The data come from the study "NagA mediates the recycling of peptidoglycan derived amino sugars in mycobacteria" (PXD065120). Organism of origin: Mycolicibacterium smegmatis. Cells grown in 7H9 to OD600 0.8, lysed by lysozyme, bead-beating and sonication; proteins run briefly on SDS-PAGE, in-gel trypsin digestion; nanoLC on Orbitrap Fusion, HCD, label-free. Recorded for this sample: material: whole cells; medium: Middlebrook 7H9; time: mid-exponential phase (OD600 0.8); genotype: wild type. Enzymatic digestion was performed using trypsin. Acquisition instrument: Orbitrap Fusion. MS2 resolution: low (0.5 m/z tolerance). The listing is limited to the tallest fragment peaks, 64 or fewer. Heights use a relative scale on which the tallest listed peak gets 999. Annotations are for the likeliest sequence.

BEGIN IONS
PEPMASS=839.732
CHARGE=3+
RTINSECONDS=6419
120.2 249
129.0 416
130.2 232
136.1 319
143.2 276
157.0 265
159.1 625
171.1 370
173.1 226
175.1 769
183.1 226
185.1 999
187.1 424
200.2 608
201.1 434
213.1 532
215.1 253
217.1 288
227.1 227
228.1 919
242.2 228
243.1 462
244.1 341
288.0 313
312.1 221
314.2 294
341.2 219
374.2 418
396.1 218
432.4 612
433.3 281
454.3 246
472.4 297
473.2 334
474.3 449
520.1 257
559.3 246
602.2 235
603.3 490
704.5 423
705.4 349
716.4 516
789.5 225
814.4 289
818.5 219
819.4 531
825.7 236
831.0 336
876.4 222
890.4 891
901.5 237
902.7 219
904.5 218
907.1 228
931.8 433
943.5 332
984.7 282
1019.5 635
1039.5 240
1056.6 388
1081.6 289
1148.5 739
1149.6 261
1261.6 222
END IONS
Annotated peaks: y1 at 175.1; y3 at 474.3; y4 at 603.3; y5 at 704.5; y6 at 819.4; y7 at 890.4; y8 at 1019.5; y9 at 1148.5; y10 at 1261.6; b2 at 228.1; b7 at 814.4; b8 at 943.5; b8++ at 472.4; b9 at 1056.6; y1-H2O at 157.0; b9-NH3 at 1039.5; a2 at 200.2; a3 at 314.2; immonium W at 159.1; y9 13C at 1149.6
Peptide matches: {"NLNPEM[Oxidation]VEIEALEEADTEWLR": "99%"}
PTMs: oxidation on M6
Formula: C108H169N27O40S
Calculated mass: 2516.1741 Da
Share of listed intensity explained: 41%
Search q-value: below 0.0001
Neutral mass: 2516.174 Da
Order taken from the database: N1-L2, N3-V7, E10-A11, W19-L20